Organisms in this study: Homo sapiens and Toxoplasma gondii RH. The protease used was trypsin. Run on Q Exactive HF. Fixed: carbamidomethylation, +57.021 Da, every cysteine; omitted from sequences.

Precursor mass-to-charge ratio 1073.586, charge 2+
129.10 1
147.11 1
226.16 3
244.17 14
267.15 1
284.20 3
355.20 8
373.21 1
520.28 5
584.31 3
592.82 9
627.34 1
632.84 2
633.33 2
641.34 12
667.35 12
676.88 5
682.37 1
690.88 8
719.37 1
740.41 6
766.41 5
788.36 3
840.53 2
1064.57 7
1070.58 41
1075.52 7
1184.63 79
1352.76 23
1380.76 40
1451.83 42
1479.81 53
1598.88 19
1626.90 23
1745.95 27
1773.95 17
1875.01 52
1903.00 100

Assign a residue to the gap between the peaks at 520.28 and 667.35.
Observed difference: 147.07. Matching residue: phenylalanine (F). Residue mass: 147.07.

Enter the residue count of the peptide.
19 residues.

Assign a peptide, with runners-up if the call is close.
1. GLLLSSIRDDNPVVFFEPK [0.99]

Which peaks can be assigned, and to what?
y1 +K 147.11
y2 +P 244.17
y3 +E 373.21
y4 +F 520.28
y5 +F 667.35
y6 +V 766.41
b3 +GLL 284.20
b8 840.53
b10 +DD 1070.58
b11 +N 1184.63
b11++ 592.82
b12++ +P 641.34
b13 +V 1380.76
b13++ 690.88
b14 +V 1479.81
b14++ 740.41
b15 +F 1626.90
b16 +F 1773.95
b17 +E 1903.00
y1-H2O 129.10
y2-H2O 226.16
y3-H2O 355.20
b13-NH3++ 682.37
a13 1352.76
a14 1451.83
a17 1875.01
precursor-H2O++ 1064.57
int PVVFFE 719.37

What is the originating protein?
3-methyl-2-oxobutanoate dehydrogenase (2-methylpropanoyl-transferring) (BN1205_099490, B9PIV3, Toxoplasma gondii), residues 255 to 273.

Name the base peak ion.
It is b17 at m/z 1903.00: the first 17 residues (GLLLSSIRDDNPVVFFE), charge 1+.